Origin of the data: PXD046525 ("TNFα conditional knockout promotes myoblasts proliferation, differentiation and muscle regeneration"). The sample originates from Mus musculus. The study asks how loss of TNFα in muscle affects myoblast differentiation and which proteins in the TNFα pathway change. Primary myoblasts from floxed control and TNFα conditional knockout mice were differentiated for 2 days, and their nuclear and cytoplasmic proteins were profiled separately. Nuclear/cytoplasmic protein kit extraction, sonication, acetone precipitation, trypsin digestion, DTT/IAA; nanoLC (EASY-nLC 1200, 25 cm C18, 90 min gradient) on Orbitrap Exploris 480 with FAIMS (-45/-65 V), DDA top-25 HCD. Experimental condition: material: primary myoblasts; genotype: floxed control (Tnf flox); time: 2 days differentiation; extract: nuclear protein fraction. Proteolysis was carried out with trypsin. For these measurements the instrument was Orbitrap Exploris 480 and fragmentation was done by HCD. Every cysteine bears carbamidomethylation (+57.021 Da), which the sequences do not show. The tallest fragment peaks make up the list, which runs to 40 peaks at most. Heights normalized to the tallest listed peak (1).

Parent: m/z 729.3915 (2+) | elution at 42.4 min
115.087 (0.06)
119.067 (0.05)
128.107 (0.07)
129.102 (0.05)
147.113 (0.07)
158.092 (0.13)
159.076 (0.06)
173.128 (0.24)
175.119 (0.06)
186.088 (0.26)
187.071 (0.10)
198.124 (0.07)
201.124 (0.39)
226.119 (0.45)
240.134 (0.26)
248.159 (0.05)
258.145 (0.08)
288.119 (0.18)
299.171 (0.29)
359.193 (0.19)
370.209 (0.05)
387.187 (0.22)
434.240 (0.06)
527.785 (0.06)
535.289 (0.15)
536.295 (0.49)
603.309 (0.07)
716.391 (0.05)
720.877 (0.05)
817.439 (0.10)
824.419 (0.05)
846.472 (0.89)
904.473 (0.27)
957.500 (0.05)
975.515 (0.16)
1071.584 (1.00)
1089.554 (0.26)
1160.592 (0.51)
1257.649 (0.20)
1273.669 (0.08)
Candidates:
#1 VTGEPQPTITWTK [90%]
Elemental formula: C66H104N16O21
Theoretical neutral mass: 1456.7562 Da
Intensity explained: 68%
Backbone bonds with an ion: 8 of 12
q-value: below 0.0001
Protein's organism: Mus musculus
Order not fixed by the main ion series: V1-T2, P5-Q6, P7-I9
Peak labels: [(147.113, "y1+"), (248.159, "y2+"), (434.240, "y3+"), (535.289, "y4+"), (846.472, "y7+"), (1071.584, "y9+"), (536.295, "y9++"), (1257.649, "y11+"), (201.124, "b2+"), (258.145, "b3+"), (387.187, "b4+"), (129.102, "y1-H2O+"), (957.500, "y8-NH3+"), (527.785, "y9-NH3++"), (240.134, "b3-H2O+"), (173.128, "a2+"), (359.193, "a4+"), (720.877, "prec-NH3++"), (159.076, "internal-TG"), (187.071, "internal-GE"), (198.124, "internal-PQ-CO"), (226.119, "internal-PQ"), (288.119, "internal-TGE")]